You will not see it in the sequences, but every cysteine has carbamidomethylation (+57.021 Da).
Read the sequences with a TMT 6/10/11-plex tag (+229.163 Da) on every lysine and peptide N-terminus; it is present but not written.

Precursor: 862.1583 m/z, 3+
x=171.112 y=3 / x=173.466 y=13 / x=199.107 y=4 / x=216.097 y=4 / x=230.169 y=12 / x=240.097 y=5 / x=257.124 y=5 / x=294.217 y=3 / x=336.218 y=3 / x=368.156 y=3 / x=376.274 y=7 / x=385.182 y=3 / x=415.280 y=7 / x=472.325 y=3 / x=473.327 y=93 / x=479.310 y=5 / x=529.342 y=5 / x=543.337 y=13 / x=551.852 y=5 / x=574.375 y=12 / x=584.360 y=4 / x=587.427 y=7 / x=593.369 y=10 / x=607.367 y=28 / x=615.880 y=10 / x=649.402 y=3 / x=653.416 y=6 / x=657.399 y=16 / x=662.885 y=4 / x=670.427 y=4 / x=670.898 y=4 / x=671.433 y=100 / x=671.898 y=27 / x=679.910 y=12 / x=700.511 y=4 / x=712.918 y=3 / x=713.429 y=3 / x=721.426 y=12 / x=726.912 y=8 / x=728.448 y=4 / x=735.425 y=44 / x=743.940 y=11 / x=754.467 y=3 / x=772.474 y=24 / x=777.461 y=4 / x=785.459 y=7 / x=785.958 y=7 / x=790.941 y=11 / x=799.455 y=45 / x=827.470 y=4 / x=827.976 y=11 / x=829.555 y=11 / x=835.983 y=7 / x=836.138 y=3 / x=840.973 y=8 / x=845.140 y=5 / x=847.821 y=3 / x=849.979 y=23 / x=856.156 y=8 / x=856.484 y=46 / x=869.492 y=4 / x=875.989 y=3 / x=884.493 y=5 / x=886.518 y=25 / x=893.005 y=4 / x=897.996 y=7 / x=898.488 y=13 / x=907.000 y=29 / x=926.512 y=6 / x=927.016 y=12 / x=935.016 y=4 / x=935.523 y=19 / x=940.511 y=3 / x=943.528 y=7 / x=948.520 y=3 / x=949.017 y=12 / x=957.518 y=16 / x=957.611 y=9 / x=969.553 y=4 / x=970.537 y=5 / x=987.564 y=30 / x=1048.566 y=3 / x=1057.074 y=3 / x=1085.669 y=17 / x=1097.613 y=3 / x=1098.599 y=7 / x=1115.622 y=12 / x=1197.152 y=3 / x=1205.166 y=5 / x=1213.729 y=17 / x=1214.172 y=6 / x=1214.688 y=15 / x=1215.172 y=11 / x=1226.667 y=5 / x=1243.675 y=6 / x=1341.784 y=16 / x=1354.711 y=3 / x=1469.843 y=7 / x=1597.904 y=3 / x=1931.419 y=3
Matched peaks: 376.274 y1 +K; 473.327 y2 +P; 574.375 y3 +T; 671.433 y4 +P; 336.218 y4^2+; 772.474 y5 +T; 886.518 y6 +N; 987.564 y7 +T; 1115.622 y8 +Q; 1243.675 y9 +Q; 587.427 b1 +K; 294.217 b1^2+; 700.511 b2 +L; 829.555 b3 +E; 415.280 b3^2+; 957.611 b4 +Q; 479.310 b4^2+; 1085.669 b5 +Q; 543.337 b5^2+; 1213.729 b6 +Q; 607.367 b6^2+; 1341.784 b7 +Q; 1469.843 b8 +Q; 735.425 b8^2+; 1597.904 b9 +Q; 799.455 b9^2+; 849.979 b10^2+ +T; 907.000 b11^2+ +N; 957.518 b12^2+ +T; 653.416 y4-H2O; 754.467 y5-H2O; 869.492 y6-NH3; 969.553 y7-H2O; 970.537 y7-NH3; 1097.613 y8-H2O; 1098.599 y8-NH3; 1354.711 y10-NH3; 662.885 b7-NH3^2+; 726.912 b8-NH3^2+; 790.941 b9-NH3^2+; 840.973 b10-H2O^2+; 897.996 b11-H2O^2+; 898.488 b11-NH3^2+; 948.520 b12-H2O^2+; 949.017 b12-NH3^2+; 856.156 p-H2O^3+; 856.484 p-NH3^3+; 171.112 internal TP-CO; 199.107 internal TP; 216.097 internal TN; 257.124 internal QQ; 385.182 internal QQQ; 230.169 intact tag
Top candidate: KLEQQQQQQTNTPTPK (99%)
Calculated monoisotopic mass: 2583.4589 Da | Mass error: -2.3 ppm | Share of listed intensity explained: 71% | Protein: Putative transcription elongation factor (CTHT_0060860, G0SF55) | Protein positions: 92-107 | Species: Chaetomium thermophilum | Measured neutral mass: 2583.453 Da | Order taken from the database: none

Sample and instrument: organism=Thermochaetoides thermophila. Sample conditions: strain: CGMCC 3.17990; material: mycelium; medium: CCM medium; time: 3 days growth; temperature: 30, 50 and 55 °C mixed in one TMT set; fraction: 10. Proteolytic enzyme: trypsin. Instrument and fragmentation method: Q Exactive Plus, HCD.